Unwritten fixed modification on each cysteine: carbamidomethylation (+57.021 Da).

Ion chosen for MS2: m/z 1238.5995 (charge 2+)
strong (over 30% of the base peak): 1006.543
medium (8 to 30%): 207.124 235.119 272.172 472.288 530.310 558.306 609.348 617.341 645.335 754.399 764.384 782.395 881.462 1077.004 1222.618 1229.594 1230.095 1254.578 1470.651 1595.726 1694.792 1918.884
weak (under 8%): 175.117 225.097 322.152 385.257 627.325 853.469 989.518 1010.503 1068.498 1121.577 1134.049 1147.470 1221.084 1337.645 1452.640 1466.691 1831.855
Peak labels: 175.117: y1, 272.172: y2, 385.257: y3, 472.288: y4, 609.348: y5, 1006.543: y9, 1121.577: y10, 1222.618: y11, 1337.645: y12, 1466.691: y13, 1595.726: y14, 1694.792: y15, 1831.855: y16, 1918.884: y17, 1077.004: y19++, 558.306: b5, 645.335: b6, 782.395: b7, 881.462: b8, 1010.503: b9, 1254.578: b11, 1470.651: b13, 989.518: y9-NH3, 1068.498: y19-NH3++, 627.325: b6-H2O, 764.384: b7-H2O, 1452.640: b13-H2O, 530.310: a5, 617.341: a6, 754.399: a7, 853.469: a8, 1229.594: precursor-H2O++, 1230.095: precursor-NH3++, 207.124: internal-PH-CO, 225.097: internal-HS, 235.119: internal-PH, 322.152: internal-PHS
Best candidate: (-17.03)-QVLPHSHVEEDTDPNSVHSIPR
Estimated confidence: 99%
Elemental formula: C106H162N32O37; Calculated monoisotopic mass: 2475.1779 Da; Share of listed intensity explained: 97%; Source protein: Fibulin-2 (FBLN2, P98095); Protein positions: 410-431; Protein's organism: Homo sapiens; Order not shown by the fragments: Q1-L3, P4-H5, P14-V17

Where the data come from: The sample was sourced from Homo sapiens. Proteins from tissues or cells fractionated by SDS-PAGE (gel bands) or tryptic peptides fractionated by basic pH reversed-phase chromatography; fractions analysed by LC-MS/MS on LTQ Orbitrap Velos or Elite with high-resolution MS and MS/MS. Fragmentation = HCD.